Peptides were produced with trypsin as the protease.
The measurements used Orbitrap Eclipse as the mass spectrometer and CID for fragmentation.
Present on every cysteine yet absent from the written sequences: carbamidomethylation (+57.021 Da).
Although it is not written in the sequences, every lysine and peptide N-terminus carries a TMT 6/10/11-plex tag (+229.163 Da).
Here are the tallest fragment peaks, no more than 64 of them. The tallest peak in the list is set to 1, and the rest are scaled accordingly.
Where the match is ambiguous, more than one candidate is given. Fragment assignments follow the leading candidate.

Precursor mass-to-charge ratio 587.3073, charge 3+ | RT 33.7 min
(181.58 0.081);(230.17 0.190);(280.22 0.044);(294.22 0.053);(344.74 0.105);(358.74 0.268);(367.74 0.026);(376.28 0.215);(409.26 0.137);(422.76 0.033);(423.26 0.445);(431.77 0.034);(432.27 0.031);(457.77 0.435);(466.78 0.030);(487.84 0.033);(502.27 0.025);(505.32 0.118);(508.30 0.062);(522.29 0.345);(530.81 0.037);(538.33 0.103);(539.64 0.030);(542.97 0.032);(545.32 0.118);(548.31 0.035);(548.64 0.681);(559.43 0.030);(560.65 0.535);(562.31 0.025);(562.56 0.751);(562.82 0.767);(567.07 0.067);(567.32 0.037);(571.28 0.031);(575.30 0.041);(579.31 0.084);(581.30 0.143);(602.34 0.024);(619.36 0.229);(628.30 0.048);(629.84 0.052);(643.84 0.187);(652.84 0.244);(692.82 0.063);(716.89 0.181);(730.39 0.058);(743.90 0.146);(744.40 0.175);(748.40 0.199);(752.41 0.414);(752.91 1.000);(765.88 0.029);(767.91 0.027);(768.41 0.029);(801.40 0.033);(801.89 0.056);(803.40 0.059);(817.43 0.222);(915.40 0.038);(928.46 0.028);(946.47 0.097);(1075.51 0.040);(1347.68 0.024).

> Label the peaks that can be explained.
ion	m/z
y1 +K	376.28
y2 +E	505.32
y3 +N	619.36
y4 +E	748.40
y5 +S(ph)	915.40
b1^2 +K	294.22
b2^2 +E	358.74
b3^2 +E	423.26
b5^2 +S(ph)E	571.28
b6^2 +N	628.30
b7^2 +E	692.82
y3-17	602.34
y4-18	730.39
y5-98	817.43
y6-98	946.47
y7-98	1075.51
b4-98^2	457.77
b5-98^2	522.29
b6-98^2	579.31
b7-98^2	643.84
a1	559.43
parent-18^3	581.30
intact tag	230.17

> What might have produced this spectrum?
KEES(ph)ENEK 0.99

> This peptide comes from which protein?
Amino acid transporter, putative (PF3D7_1231400, Q8I5A6), residues 719 to 726.

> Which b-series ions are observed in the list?
b1, b2, b3, b5, b6 and b7.